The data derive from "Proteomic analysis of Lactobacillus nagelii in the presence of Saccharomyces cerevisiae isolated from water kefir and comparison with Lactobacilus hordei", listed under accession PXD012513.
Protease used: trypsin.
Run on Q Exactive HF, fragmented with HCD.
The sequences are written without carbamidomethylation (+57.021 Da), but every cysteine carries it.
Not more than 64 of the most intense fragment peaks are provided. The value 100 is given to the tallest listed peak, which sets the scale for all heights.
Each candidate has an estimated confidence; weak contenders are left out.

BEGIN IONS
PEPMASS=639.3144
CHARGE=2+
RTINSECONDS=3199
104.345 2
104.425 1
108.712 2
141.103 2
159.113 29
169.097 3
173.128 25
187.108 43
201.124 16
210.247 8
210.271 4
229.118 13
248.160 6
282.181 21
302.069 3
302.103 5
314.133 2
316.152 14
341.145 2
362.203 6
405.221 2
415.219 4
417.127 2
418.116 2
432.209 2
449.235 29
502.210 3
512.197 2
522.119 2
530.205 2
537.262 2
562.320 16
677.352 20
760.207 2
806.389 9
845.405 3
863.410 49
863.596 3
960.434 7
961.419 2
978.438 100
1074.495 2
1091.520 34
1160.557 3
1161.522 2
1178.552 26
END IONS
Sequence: VSIDGEDISNTK, 0.99
PTMs: none | Precursor mass error: -0.3 ppm | Cleavages seen: 10 of 11 | Protein match: Peptide ABC transporter ATP-binding protein (BSQ49_09250, A0A3Q8CME6) | Protein positions: 62-73 | Measured neutral mass: 1276.614 Da | Stretches of unproven order: T11-K12
Explained peaks: 159.113 -> a2+; 169.097 -> b2-H2O+; 173.128 -> int SI-CO; 187.108 -> b2+; 201.124 -> int SI; 229.118 -> int ID; 248.160 -> y2+; 282.181 -> b3-H2O+; 316.152 -> int SID; 362.203 -> y3+; 415.219 -> b4+; 417.127 -> int DGED; 432.209 -> y8++; 449.235 -> y4+; 537.262 -> y10-H2O++; 562.320 -> y5+; 677.352 -> y6+; 806.389 -> y7+; 845.405 -> y8-H2O+; 863.410 -> y8+; 960.434 -> y9-H2O+; 961.419 -> y9-NH3+; 978.438 -> y9+; 1074.495 -> y10-NH3+; 1091.520 -> y10+; 1161.522 -> y11-NH3+; 1178.552 -> y11+